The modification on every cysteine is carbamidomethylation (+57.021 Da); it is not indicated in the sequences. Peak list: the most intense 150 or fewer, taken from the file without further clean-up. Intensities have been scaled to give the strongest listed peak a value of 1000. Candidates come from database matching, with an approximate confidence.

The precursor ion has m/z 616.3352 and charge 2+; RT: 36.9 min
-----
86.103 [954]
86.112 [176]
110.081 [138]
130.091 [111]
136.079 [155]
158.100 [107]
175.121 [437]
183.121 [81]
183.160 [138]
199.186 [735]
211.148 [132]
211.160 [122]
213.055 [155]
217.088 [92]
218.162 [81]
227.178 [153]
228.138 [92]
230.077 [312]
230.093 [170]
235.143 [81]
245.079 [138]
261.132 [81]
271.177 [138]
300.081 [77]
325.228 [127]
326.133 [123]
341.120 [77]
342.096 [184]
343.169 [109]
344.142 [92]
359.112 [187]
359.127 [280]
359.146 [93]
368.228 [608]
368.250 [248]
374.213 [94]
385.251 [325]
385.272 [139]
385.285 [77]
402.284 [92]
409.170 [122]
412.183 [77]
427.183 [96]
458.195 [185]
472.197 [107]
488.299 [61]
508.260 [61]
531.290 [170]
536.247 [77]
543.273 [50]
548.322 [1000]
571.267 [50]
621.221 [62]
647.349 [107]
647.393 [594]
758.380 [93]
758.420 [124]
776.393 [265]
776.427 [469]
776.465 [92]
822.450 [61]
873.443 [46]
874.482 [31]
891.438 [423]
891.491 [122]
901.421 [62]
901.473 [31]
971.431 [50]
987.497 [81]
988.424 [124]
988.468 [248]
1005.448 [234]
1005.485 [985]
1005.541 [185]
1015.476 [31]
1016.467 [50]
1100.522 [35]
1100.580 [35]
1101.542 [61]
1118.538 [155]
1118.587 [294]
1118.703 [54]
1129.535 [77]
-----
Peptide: ILNDEVYPLR (prob. 0.99)
Modifications: none | Calculated monoisotopic mass: 1230.6608 Da | Error: -4.0 ppm | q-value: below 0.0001 | Observed mass: 1230.656 Da | Order not fixed by the main ion series: P8-L9
Annotation: y1 (175.121), y3 (385.251), y4 (548.322), y5 (647.393), y6 (776.427), y7 (891.438), y8 (1005.485), y9 (1118.587), b2 (227.178), y2-NH3 (271.177), y3-NH3 (368.228), y4-NH3 (531.290), y6-H2O (758.420), y7-H2O (873.443), y8-H2O (987.497), y8-NH3 (988.468), y9-H2O (1100.580), y9-NH3 (1101.542), a2 (199.186), int(PL) (211.148), int(LN) (228.138), int(ND) (230.077), int(DE) (245.079), int(DEV-H2O) (326.133), int(DEV) (344.142), int(YPL) (374.213), int(NDEV) (458.195), Y immonium (136.079)

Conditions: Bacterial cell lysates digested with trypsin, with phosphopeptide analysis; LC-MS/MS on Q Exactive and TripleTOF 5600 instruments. Conditions of this sample: organism: Helicobacter pylori. Digested with trypsin.